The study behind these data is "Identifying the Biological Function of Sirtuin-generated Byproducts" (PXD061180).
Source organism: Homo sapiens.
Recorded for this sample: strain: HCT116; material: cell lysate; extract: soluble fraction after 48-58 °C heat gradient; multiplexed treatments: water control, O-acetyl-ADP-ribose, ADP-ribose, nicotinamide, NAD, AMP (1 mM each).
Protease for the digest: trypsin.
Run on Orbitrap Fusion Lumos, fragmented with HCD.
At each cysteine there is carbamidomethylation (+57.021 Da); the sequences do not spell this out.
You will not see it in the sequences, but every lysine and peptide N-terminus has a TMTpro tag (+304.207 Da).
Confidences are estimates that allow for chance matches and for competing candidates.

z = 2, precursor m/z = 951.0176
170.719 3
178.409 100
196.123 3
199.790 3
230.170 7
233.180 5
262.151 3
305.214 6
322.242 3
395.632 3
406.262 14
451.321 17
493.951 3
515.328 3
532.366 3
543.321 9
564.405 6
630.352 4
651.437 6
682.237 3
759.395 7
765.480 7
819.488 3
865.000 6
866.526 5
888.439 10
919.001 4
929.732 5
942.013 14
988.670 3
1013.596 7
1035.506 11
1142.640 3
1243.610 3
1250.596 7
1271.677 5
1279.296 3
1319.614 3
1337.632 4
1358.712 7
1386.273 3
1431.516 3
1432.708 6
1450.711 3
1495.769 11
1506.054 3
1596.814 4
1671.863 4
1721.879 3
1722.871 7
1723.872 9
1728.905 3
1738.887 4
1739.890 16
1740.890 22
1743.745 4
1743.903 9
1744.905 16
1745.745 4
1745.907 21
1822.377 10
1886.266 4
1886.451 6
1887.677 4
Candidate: THSEEFTNSLK (99%)
PTMs: only the fixed ones
Calculated mass: 1900.0187 Da
Error: +1.0 ppm
Share of listed intensity explained: 36%
Cleavages seen: 10 of 10
Protein match: SH2 domain-containing protein 4A (SH2D4A, Q9H788)
Peak labels: 451.321 [y1+]; 406.262 [b1+]; 942.013 [parent-H2O++]; 1035.506 [b6+]; 1495.769 [y10+]; 888.439 [b5+]; 543.321 [b2+]; 1013.596 [y6+]; 765.480 [y4+]; 1358.712 [y9+]; 759.395 [b4+]; 1250.596 [b8+]; 564.405 [y2+]; 1432.708 [b10-H2O+]; 305.214 [cleaved tag]; 651.437 [y3+]; 866.526 [y5+]; 1271.677 [y8+]; 630.352 [b3+]; 1337.632 [b9+]; 1142.640 [y7+]; 515.328 [a2+]; 1450.711 [b10+]; 1319.614 [b9-H2O+]